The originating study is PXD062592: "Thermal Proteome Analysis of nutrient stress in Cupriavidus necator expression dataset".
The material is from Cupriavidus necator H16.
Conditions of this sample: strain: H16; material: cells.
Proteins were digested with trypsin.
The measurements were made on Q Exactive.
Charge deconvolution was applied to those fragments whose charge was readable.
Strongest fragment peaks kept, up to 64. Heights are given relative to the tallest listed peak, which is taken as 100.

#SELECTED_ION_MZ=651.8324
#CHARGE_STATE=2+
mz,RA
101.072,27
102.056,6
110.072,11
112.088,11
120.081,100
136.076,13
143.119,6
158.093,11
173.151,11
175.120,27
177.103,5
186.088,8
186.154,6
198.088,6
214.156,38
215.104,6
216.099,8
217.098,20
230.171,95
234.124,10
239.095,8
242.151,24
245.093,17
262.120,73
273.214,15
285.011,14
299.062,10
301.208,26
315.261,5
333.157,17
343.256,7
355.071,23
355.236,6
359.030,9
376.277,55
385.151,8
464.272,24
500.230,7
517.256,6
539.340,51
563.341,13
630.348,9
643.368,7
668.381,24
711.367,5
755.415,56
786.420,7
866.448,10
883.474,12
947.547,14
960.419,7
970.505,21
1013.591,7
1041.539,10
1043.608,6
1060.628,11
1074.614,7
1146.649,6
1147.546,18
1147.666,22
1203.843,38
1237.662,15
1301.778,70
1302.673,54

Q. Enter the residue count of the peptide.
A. It contains 9 residues.

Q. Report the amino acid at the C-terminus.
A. Lysine, K.

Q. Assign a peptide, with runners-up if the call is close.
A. FNASQSEYK[TMT6plex]
Reliability: 99%
Also possible: n/a

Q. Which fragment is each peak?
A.
120.081: imm(F)
230.171: cleaved tag
262.120: b2
755.415: y4
376.277: y1
539.340: y2
101.072: imm(Q)
668.381: y3
970.505: y6
245.093: b2-NH3
333.157: b3
136.076: imm(Y)
883.474: y5
1041.539: y7
866.448: y5-NH3
234.124: a2
102.056: imm(E)

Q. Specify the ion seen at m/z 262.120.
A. mz=262.120; ion=b2; description=the first 2 residues (FN), charge 1+